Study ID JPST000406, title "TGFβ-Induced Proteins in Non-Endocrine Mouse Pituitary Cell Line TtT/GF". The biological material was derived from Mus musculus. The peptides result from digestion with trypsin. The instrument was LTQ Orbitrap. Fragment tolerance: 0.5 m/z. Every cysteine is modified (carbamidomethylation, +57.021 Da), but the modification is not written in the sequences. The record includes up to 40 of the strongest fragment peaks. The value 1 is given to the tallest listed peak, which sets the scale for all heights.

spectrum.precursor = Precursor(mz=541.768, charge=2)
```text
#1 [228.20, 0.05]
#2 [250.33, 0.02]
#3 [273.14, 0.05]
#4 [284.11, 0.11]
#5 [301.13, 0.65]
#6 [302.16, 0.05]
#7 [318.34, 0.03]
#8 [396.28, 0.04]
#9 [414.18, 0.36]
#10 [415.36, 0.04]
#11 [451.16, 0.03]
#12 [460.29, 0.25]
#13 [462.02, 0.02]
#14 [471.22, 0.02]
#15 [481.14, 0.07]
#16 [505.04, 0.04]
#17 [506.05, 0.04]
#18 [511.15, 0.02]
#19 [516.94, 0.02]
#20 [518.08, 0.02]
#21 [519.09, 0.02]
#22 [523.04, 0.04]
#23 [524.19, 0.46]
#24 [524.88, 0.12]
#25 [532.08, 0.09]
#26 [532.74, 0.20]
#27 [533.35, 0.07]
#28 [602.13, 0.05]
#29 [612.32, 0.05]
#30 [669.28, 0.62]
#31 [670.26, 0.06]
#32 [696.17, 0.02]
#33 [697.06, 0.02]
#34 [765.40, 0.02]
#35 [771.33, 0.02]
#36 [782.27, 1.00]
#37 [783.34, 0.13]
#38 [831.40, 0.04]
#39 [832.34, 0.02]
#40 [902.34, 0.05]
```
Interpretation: YHLGMYHR[Label:13C(6)]
Confidence: 0.99
Mods: a heavy SILAC label on R8
Chemical formula: C43[13C]6H69N15O11S
Intensity explained: 74%
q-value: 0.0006
Organism: Mus musculus
Observed mass: 1081.521 Da
Interpreted peaks:
318.34  y2
481.14  y3
612.32  y4
669.28  y5
782.27  y6
460.29  y7^2
301.13  b2
414.18  b3
471.22  b4
602.13  b5
284.11  b2-NH3
396.28  b3-H2O
273.14  a2
532.74  parent-H2O^2
415.36  b3+i
670.26  y5+i
783.34  y6+i